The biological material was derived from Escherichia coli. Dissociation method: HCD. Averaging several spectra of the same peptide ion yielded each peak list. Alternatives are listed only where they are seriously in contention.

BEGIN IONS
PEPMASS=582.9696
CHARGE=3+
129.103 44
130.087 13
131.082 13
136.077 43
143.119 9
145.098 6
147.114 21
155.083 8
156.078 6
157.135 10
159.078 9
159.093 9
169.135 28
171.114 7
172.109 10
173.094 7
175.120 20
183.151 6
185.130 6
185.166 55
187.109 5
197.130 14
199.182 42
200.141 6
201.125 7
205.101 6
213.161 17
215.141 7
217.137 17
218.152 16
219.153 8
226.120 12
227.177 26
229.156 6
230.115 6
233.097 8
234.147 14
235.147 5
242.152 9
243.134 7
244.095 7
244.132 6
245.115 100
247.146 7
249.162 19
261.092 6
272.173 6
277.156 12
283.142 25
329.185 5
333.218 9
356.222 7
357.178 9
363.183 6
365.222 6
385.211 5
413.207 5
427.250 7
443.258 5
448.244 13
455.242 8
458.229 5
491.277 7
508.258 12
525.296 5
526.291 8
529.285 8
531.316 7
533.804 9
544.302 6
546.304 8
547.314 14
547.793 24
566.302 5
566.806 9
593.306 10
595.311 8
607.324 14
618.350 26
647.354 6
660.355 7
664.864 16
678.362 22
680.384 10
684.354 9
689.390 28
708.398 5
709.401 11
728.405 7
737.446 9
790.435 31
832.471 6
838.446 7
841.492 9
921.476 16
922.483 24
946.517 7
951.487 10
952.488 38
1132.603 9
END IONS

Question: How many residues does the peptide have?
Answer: Peptide length = 17 residues.

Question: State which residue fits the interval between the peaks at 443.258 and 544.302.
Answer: A residue mass of 101.048, that of threonine (T), matches the observed gap of 101.044.

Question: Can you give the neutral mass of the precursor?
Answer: 1745.887 Da, the result of (m/z minus 1.00728) times 3.

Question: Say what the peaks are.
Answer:
129.103 → y1-H2O
130.087 → y1-NH3
147.114 → y1
199.182 → a2
226.120 → internal-TAA-H2O
227.177 → b2
234.147 → y2
235.147 → y2 isotope
242.152 → internal-AAV
244.132 → internal-TAA
283.142 → internal-PGQ
333.218 → y3
356.222 → b3
357.178 → internal-AAVD
385.211 → internal-AVDV
443.258 → b4
448.244 → y4
526.291 → b5-H2O
544.302 → b5
547.314 → y5
593.306 → y12-H2O^2
618.350 → y6
689.390 → y7
790.435 → y8
921.476 → y9

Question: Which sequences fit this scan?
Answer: {"ILESTPGQMTAAVDVSK": "near certain, 99%"}

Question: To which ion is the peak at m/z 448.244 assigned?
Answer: The ion observed at m/z 448.244 is y4. It represents the last 4 residues (DVSK), charge 1+.

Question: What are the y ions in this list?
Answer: y1, y2, y3, y4, y5, y6, y7, y8 and y9.

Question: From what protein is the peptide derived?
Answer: Ribosome association toxin RatA (ratA, P0AGL5), residues 52 to 68.

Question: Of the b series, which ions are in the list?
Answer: b2, b3, b4 and b5.